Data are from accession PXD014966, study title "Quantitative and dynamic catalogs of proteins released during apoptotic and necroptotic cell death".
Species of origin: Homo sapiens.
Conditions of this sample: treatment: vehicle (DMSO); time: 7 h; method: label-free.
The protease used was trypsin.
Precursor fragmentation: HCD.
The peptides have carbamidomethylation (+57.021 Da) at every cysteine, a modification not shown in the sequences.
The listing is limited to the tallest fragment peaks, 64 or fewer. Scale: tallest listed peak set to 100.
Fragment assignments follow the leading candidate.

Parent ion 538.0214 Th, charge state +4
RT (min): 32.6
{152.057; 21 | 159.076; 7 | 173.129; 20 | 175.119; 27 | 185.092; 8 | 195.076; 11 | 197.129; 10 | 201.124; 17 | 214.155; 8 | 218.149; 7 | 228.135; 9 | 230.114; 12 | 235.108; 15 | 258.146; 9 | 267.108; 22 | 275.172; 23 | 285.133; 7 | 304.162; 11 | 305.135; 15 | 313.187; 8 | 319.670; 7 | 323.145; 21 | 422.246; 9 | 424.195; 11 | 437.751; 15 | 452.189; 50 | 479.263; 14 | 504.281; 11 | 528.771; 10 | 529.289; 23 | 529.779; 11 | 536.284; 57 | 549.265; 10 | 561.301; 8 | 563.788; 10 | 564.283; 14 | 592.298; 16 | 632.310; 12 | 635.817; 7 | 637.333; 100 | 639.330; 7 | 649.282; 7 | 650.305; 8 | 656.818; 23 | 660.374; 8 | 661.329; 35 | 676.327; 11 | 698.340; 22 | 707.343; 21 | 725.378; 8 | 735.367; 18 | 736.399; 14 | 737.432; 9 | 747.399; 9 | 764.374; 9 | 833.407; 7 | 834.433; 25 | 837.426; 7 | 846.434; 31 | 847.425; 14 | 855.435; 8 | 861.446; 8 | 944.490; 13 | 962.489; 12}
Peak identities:
y2 218.15
y3 275.17
y4 422.25
y5 479.26
y6 536.28
y7 637.33
y8 736.40
b3 323.15
b4 452.19
b7 764.37
b11++ 563.79
b12++ 592.30
b13++ 656.82
b14++ 707.34
y2-NH3 201.12
y3-NH3 258.15
b3-H2O 305.14
b14-H2O++ 698.34
a4 424.20
internal TG 159.08
internal PS 185.09
internal HE 267.11
internal PSK 313.19
internal PPPAGE 549.27
Peptide call: GQHEPSKPPPAGETVTGGFGAK
Assignment confidence: 0.99
Close rivals: none in contention
Mods: none; Formula: C94H145N27O31; Theoretical neutral mass: 2148.0600 Da; Matched intensity: 49%; Backbone bonds with an ion: 13 of 21; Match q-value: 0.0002; Protein: Coiled-coil domain-containing protein 86 (CCDC86, Q9H6F5); Location: 191-212; Taxon: Homo sapiens